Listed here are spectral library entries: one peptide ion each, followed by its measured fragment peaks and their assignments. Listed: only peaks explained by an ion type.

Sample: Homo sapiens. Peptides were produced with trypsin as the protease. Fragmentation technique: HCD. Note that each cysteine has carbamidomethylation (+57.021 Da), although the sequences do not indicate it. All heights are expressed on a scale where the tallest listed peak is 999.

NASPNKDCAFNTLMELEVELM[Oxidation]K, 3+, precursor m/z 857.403
<peaks>
102.055 = 115 [immonium E]
104.053 = 201 [immonium M]
120.081 = 999 [immonium F]
129.102 = 336 [y1-18]
130.087 = 146 [y1-17]
147.113 = 338 [y1]
158.092 = 374 [a2]
169.061 = 132 [b2-17]
186.087 = 898 [b2]
187.144 = 103 [int(TL-28)]
197.128 = 111 [int(TL-18)]
198.087 = 155 [int(NT-18)]
212.102 = 174 [int(PN)]
215.139 = 156 [int(TL)]
216.098 = 208 [int(NT)]
243.132 = 132 [int(EL)]
261.090 = 147 [int(ME)]
273.119 = 250 [b3]
294.148 = 308 [y2]
340.197 = 104 [int(PNK)]
343.234 = 123 [y3-64]
374.174 = 106 [int(LME)]
407.233 = 253 [y3]
472.277 = 117 [y4-64]
536.274 = 381 [y4]
635.344 = 275 [y5]
651.780 = 471 [b12-18(2+)]
660.785 = 406 [b12(2+)]
686.292 = 174 [int(PNKDCA)]
700.392 = 187 [y6-64]
708.318 = 135 [b13-18(2+)]
717.329 = 102 [b13(2+)]
764.384 = 366 [y6]
813.477 = 235 [y7-64]
877.470 = 390 [y7]
958.402 = 307 [b9]
1006.516 = 376 [y8]
1073.555 = 378 [y9-64]
1105.477 = 246 [b10]
1137.552 = 485 [y9]
1250.635 = 137 [y10]
</peaks>
Confidence: very high

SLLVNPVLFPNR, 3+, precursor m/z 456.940
<peaks>
120.082 = 148 [immonium F]
158.093 = 20 [y1-17]
169.134 = 159 [int(PV-28)]
173.129 = 679 [a2]
175.120 = 151 [y1]
185.166 = 105 [int(LV-28)]
193.612 = 25 [y3(2+)]
197.129 = 42 [int(PV)]
201.124 = 240 [b2]
212.104 = 98 [int(NP)]
213.161 = 73 [int(LV)]
214.120 = 32 [int(VN)]
272.136 = 52 [y2-17]
289.163 = 30 [y2]
296.198 = 34 [b3-18]
310.213 = 29 [int(PVL)]
311.173 = 51 [int(VNP)]
314.209 = 187 [b3]
327.204 = 123 [int(LVN)]
368.205 = 30 [y3-18]
369.188 = 180 [y3-17]
385.283 = 26 [a4]
386.216 = 405 [y3]
395.267 = 31 [b4-18]
410.242 = 25 [int(VNPV)]
413.278 = 69 [b4]
424.257 = 33 [int(LVNP)]
499.326 = 29 [a5]
509.311 = 61 [b5-18]
510.293 = 62 [b5-17]
516.259 = 43 [y4-17]
527.321 = 159 [b5]
533.286 = 408 [y4]
607.348 = 48 [b6-17]
624.374 = 47 [b6]
629.344 = 43 [y5-17]
646.370 = 999 [y5]
706.419 = 17 [b7-17]
745.438 = 37 [y6]
842.491 = 99 [y7]
956.534 = 35 [y8]
</peaks>
Confidence: very high